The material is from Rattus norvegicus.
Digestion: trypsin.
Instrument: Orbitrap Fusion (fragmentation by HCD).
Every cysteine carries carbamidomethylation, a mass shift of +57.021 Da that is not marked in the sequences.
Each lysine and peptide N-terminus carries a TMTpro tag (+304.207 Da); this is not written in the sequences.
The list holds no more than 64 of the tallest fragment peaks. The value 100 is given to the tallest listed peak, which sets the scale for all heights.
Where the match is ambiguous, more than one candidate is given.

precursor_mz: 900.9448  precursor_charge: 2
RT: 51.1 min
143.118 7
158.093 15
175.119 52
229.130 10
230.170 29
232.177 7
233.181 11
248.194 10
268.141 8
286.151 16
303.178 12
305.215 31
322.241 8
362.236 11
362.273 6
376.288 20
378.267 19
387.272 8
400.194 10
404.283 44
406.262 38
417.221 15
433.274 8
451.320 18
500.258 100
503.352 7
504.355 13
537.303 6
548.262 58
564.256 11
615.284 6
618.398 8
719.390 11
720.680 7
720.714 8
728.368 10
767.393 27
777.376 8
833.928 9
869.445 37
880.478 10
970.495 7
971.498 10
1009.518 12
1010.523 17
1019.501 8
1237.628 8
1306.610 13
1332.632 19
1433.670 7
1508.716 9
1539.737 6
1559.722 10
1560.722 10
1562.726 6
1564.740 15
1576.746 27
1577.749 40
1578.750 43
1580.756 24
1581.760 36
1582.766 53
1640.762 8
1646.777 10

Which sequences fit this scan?
1. TMTELEIDM[+15.9949]NQR [confident, 99%]

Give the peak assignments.
158.093 (y(1)-NH3+), 175.119 (y(1)+), 286.151 (y(2)-NH3+), 303.178 (y(2)+), 305.215 (intact tag), 378.267 (a(1)+), 400.194 (y(3)-NH3+), 406.262 (b(1)+), 417.221 (y(3)+), 500.258 (y(4)-CH4SO+), 537.303 (b(2)+), 564.256 (y(4)+), 615.284 (y(5)-CH4SO+), 728.368 (y(6)-CH4SO+), 767.393 (b(4)+), 880.478 (b(5)+), 970.495 (y(8)-CH4SO+), 1009.518 (b(6)+), 1237.628 (b(8)+)